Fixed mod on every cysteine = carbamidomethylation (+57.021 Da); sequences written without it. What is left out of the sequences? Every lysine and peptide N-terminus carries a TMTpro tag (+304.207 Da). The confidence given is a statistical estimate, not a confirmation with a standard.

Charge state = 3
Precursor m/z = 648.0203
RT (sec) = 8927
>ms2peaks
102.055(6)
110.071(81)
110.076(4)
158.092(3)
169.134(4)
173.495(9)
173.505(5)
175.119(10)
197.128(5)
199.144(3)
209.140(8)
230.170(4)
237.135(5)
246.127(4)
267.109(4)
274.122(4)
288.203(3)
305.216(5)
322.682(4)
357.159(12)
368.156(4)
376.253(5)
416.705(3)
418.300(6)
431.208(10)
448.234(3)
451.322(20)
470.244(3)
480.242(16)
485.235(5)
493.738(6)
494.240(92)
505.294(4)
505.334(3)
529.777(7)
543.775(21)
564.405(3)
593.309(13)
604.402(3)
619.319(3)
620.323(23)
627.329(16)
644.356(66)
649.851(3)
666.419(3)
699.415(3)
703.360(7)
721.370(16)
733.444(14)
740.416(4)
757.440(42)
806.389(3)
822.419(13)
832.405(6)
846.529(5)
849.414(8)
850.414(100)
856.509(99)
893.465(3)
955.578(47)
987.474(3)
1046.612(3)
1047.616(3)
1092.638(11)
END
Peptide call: AEDTEHVVIPVCLR
Certainty: very high, 99%
Matched intensity: 85%; Cleavages seen: 12 of 13; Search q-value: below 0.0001; Protein's organism: Mus musculus
Matched peaks: 850.414 is b5, 856.509 is y7, 494.240 is b6^2, 110.071 is immonium H, 644.356 is y5, 955.578 is y8, 757.440 is y6, 620.323 is b3, 543.775 is b7^2, 721.370 is b4, 627.329 is y5-NH3, 593.309 is b8^2, 822.419 is a5, 357.159 is internal PVC, 1092.638 is y9, 175.119 is y1, 431.208 is y3-NH3, 209.140 is internal HV-CO, 703.360 is b4-H2O, 102.055 is immonium E, 832.405 is b5-H2O, 376.253 is b1, 237.135 is internal HV, 305.216 is intact tag, 485.235 is b6-H2O^2, 197.128 is internal PV, 322.682 is y5^2, 740.416 is y6-NH3, 368.156 is internal TEH, 169.134 is internal PV-CO, 246.127 is internal CL-CO, 267.109 is internal EH, 505.294 is b2, 274.122 is internal CL, 158.092 is y1-NH3, 470.244 is internal IPVC, 649.851 is b9^2, 288.203 is y2, 448.234 is y3, 199.144 is internal VV, 987.474 is b6

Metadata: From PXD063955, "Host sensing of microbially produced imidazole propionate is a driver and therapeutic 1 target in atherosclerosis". The biological source of the sample is Mus musculus. The study tests whether the microbial metabolite imidazole propionate (ImP) drives atherosclerosis through the imidazoline-1 receptor in myeloid cells. Mouse bone marrow-derived macrophages and embryonic fibroblasts were treated in vitro with or without ImP (10 µM), with or without the receptor antagonist AGN192403, for 3 h, then analysed by proteomics and phosphoproteomics. Digestion enzyme: trypsin. Fragmentation by HCD; spectra measured on Orbitrap Fusion.